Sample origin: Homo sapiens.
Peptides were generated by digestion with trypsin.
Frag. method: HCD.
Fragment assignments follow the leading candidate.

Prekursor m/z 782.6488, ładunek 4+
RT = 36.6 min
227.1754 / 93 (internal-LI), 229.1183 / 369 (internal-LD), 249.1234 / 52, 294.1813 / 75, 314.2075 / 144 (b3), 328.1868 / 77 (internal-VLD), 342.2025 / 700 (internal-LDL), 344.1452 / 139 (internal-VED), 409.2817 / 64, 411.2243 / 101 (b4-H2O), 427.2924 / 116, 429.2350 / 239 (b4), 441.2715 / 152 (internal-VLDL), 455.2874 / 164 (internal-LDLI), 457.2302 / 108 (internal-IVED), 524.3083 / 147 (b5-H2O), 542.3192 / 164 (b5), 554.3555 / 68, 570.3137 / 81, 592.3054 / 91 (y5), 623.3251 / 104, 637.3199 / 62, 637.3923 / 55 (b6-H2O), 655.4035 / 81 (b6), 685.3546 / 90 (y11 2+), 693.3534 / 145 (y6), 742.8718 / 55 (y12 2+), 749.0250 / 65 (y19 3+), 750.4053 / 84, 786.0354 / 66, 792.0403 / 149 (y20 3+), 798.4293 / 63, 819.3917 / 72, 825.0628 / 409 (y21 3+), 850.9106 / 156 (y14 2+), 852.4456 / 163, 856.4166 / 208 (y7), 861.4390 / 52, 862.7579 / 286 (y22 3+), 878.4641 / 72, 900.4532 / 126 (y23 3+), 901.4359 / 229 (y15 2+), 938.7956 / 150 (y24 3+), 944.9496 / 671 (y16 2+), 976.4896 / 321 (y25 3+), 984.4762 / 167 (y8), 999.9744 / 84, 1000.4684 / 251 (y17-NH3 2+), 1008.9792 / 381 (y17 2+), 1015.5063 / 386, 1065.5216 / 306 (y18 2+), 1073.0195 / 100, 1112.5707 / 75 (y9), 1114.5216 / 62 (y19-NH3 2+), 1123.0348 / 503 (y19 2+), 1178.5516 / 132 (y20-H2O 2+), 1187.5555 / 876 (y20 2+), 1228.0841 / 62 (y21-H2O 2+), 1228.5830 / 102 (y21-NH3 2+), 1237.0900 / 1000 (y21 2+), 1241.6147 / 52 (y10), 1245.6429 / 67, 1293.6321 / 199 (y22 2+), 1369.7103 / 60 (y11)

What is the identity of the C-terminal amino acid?
It is arginine (R).

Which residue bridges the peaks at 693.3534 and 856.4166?
Difference 163.0632, in line with tyrosine (Y) (residue mass 163.0633).

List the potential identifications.
TVLDLIVEDLQSTSEDKEKQYTSQTTR 99%

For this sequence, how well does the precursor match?
The calculated m/z comes out at 782.6465, for an error of +3.0 ppm.

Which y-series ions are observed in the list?
y5, y6, y7, y8, y9, y10, y11, y12, y14, y15, y16, y17, y18, y19, y20, y21, y22, y23, y24 and y25.

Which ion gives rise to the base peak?
It is y21 2+ at m/z 1237.0900: the last 21 residues (VEDLQSTSEDKEKQYTSQTTR), charge 2+.

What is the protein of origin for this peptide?
Protein virilizer homolog (VIRMA, Q69YN4), residues 1198 to 1224.